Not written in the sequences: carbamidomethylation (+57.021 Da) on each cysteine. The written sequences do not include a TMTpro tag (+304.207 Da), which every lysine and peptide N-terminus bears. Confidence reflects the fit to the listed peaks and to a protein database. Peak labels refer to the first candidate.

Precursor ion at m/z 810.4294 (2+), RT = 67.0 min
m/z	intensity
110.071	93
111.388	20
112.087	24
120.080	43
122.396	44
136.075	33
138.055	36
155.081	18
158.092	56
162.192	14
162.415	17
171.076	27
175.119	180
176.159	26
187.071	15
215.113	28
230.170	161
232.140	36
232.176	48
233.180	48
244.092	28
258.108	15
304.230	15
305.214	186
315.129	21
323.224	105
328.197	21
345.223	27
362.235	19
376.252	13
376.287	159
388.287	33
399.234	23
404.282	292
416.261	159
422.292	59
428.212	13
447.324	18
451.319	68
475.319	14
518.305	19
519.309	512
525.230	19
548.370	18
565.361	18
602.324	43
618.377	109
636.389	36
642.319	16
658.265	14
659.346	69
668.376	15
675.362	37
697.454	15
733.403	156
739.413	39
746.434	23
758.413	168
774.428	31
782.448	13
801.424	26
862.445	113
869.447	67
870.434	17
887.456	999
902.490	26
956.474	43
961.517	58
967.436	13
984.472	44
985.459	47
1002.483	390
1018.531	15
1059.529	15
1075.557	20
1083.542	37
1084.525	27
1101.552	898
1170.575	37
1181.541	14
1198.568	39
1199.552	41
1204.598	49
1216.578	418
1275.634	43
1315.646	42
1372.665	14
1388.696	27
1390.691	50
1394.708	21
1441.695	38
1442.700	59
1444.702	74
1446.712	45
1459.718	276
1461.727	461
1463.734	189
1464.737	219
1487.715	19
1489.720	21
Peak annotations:
175.12	y1
232.14	y2
345.22	y3
416.26	y4
602.32	y6
659.35	y7
758.41	y8
887.46	y9
1002.48	y10
1101.55	y11
1216.58	y12
404.28	b1
519.31	b2
618.38	b3
733.40	b4
862.45	b5
961.52	b6
1018.53	b7
1075.56	b8
1204.60	b9
1275.63	b10
158.09	y1-NH3
215.11	y2-NH3
328.20	y3-NH3
399.23	y4-NH3
642.32	y7-NH3
869.45	y9-H2O
870.43	y9-NH3
984.47	y10-H2O
985.46	y10-NH3
1083.54	y11-H2O
1084.53	y11-NH3
1198.57	y12-H2O
1199.55	y12-NH3
376.29	a1
801.42	p-H2O(2+)
187.07	int GE
244.09	int GGE
258.11	int GEA
315.13	int GGEA
112.09	imm. R-NH3
305.21	intact tag
Top hit: VN[Deamidated]VDEVGGEALGR
Match confidence: almost certain, 99%
Competing matches: -
Chemical formula: C62[13C]7H115N17[15N]2O25
Monoisotopic mass: 1618.8487 Da
Error: -2.8 ppm
Explained intensity: 66%

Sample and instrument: Sampled organism(s): Homo sapiens. Protease for the digest: trypsin. Peptides were fragmented with HCD and the spectra were recorded on Orbitrap Exploris 480.